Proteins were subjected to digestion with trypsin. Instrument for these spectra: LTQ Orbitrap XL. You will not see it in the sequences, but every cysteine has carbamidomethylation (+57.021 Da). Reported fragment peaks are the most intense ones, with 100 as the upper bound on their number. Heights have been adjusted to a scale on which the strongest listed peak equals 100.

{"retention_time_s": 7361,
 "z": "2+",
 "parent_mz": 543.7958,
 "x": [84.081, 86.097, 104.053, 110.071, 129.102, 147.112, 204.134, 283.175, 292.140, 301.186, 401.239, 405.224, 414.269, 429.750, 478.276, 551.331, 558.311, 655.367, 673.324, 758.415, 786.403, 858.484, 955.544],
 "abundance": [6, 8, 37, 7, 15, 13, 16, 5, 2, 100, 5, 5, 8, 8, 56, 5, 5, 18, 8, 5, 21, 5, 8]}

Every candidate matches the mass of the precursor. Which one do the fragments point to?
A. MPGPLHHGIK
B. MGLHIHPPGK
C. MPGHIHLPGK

Option C. b and y ions that find a matching peak: 6 for A, 6 for B and 12 for C.

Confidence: 99%
Peak annotations:
84.08  immonium K-NH3
86.10  immonium L/I
104.05  immonium M
110.07  immonium H
129.10  y1-H2O
147.11  y1
204.13  y2
283.18  y3-H2O
292.14  internal-PGH
301.19  y3
401.24  y7(2+)
405.22  internal-PGHI
414.27  y4
429.75  y8(2+)
478.28  y9(2+)
551.33  y5
655.37  internal-PGHIHL
673.32  b6
758.42  a7
786.40  b7
858.48  y8
955.54  y9